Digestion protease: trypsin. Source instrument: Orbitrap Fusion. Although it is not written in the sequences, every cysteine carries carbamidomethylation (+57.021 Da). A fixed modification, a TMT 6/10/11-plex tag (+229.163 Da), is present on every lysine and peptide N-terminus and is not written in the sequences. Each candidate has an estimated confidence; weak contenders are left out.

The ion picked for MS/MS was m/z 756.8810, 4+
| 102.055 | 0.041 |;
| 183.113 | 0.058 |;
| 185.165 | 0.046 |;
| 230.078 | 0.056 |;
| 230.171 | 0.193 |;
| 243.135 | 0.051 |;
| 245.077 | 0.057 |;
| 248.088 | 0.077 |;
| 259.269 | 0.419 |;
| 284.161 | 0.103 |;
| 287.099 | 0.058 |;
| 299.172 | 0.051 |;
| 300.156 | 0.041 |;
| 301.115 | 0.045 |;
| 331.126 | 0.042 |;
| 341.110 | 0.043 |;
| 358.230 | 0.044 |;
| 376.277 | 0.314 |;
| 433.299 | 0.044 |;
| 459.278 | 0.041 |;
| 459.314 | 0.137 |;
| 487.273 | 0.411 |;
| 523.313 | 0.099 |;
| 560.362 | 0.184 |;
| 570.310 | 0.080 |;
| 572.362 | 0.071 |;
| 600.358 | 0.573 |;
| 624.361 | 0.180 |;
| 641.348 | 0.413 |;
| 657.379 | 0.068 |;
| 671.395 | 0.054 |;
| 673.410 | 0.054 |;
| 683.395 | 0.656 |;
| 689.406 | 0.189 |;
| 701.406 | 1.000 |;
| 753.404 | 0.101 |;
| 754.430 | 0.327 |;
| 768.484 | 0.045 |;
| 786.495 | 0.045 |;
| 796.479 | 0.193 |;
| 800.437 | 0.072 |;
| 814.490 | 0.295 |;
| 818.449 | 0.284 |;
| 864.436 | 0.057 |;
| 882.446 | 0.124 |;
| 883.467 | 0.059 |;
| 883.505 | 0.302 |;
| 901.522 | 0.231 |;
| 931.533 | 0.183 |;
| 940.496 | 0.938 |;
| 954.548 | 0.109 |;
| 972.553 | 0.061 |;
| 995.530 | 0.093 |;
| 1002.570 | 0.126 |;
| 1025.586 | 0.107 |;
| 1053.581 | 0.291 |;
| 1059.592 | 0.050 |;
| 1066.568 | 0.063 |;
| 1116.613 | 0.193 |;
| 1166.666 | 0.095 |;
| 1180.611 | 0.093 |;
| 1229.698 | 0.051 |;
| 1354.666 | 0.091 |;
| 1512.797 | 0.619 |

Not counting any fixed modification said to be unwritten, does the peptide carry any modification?
The answer is yes: oxidation on M24.

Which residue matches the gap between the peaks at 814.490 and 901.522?
A gap of 87.032 fits serine (S), residue mass 87.032.

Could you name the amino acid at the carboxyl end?
K (lysine).

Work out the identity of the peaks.
b5+ = 701.406 | b5-H2O+ = 683.395 | b4+ = 600.358 | b3+ = 487.273 | y1+ = 376.277 | b7-H2O+ = 883.505 | b6+ = 814.490 | y5-CH4SO+ = 818.449 | b7+ = 901.522 | cleaved tag = 230.171 | b10+ = 1116.613 | b6-H2O+ = 796.479 | y4-CH4SO+ = 689.406 | y3-CH4SO+ = 560.362 | y6-CH4SO+ = 931.533 | y3+ = 624.361 | y2-CH4SO+ = 459.314 | y7-CH4SO+ = 1002.570 | y5+ = 882.446 | b8-H2O+ = 954.548 | y4+ = 753.404 | y2+ = 523.313 | y6+ = 995.530 | y8+ = 1180.611 | a4+ = 572.362 | y7+ = 1066.568 | b8+ = 972.553 | y5-H2O+ = 864.436 | int. DE = 245.077 | int. ND = 230.078 | a5+ = 673.410 | int. EI = 243.135 | y9-CH4SO+ = 1229.698 | int. ALN = 299.172 | b9+ = 1059.592 | int. NDA = 301.115 | a6+ = 786.495 | b2+ = 358.230 | int. SGAD = 331.126 | int. DAL = 300.156 | a3+ = 459.278 | immonium E = 102.055

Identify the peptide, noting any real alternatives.
1. GAEITISASGADENDALNALEETM[Oxidation]K (prob. 99%)

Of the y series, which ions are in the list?
y1, y2, y3, y4, y5, y6, y7 and y8.

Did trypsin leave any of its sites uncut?
The peptide contains none.

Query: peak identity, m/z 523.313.
At m/z 523.313 the ion is y2+, which denotes the last 2 residues (MK), charge 1+.

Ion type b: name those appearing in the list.
b2, b3, b4, b5, b6, b7, b8, b9 and b10.